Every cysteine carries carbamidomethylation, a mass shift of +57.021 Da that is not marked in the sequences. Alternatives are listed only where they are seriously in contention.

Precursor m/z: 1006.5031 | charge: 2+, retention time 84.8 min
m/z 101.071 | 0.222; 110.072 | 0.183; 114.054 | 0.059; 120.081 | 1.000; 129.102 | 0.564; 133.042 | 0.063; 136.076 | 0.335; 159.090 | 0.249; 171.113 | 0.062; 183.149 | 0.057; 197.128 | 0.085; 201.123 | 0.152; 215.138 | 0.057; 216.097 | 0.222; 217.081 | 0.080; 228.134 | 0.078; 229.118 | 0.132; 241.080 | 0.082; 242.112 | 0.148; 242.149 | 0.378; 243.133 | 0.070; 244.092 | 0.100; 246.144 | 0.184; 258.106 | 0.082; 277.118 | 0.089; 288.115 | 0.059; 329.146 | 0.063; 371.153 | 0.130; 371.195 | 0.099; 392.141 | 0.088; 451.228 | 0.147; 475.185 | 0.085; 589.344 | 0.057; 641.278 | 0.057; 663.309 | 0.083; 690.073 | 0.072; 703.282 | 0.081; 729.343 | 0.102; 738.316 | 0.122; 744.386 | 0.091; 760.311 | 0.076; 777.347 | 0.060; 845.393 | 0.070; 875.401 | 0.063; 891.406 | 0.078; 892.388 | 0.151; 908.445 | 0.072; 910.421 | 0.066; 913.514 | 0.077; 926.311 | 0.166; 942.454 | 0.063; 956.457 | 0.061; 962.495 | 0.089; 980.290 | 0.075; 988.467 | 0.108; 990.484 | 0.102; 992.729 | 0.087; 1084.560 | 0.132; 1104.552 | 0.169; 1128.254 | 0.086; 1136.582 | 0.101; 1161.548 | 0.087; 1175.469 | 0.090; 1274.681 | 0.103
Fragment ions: Imm-Q (101.071), Imm-F (120.081), Imm-Y (136.076), y2-H2O (228.134), y2-NH3 (229.118), b2 (242.149), y2 (246.144), int. QEA (329.146), b3 (371.195), b6-NH3 (641.278), b7 (729.343), y6 (738.316), y8-NH3 (891.406), b8 (892.388), y8 (908.445), b9-NH3 (988.467), y9-NH3 (990.484), b10 (1104.552), b12 (1274.681)
Best candidate: LQEASEAYLVGLFEDTNL [0.90]
Formula: C90H138N20O32
Theoretical neutral mass: 2010.9786 Da
Mass error: +6.5 ppm
Bond coverage: 7 of 17
Stretches of unproven order: L1-Q2, A4-A7, L9-V10, G11-L12, F13-T16, N17-L18

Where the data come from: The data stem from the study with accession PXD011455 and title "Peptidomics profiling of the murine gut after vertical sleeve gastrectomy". Source organism: Mus musculus. Recorded for this sample: extract: 80% acetonitrile supernatant, HLB solid phase extraction, reduced and alkylated peptides. No protease digestion was performed before the peptides were measured. Instrument of acquisition: Q Exactive.